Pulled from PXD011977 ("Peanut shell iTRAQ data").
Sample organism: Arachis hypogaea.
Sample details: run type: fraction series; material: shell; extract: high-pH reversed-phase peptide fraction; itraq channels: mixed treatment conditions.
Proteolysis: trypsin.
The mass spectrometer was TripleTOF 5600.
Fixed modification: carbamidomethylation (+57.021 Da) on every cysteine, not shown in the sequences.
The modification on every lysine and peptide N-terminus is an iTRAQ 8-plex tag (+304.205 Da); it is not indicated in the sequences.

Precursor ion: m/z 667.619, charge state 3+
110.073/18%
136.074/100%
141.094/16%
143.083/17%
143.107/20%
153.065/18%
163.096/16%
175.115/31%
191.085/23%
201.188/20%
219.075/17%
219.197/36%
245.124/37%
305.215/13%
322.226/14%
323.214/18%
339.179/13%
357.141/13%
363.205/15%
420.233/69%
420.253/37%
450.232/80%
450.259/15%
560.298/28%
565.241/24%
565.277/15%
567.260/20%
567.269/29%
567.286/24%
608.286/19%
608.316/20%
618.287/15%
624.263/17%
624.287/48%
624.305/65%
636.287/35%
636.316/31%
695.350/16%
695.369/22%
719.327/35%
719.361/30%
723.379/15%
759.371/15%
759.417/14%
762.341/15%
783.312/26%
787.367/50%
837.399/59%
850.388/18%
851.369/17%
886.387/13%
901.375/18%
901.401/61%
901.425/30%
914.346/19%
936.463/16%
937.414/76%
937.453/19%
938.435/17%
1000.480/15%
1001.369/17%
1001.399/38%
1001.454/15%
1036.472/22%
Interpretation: DM[Oxidation]GYNVSMM[Oxidation]ADSTSR
Chance of being right: 0.70
Alternative assignments: DM[Oxidation]GYNVSM[Oxidation]MADSTSR (0.30)
Protein: V-type proton ATPase catalytic subunit A (Ahy_A04g021649, A0A445DLJ6); Position in protein: 426-440; Neutral mass: 1999.835 Da
Fragment annotation for the leading candidate:
136.07: immonium Y
245.12: y2-NH3
305.22: cleaved tag
363.21: y3
420.23: b1
450.23: y4
560.30: b3-CH4SO
567.27: b2
618.29: y6-H2O
624.31: b3
636.29: y6
719.33: y7-CH4SO
787.37: b4
837.40: b5-CH4SO
901.40: b5
1000.48: b6
1001.40: y9
1036.47: y10-CH4SO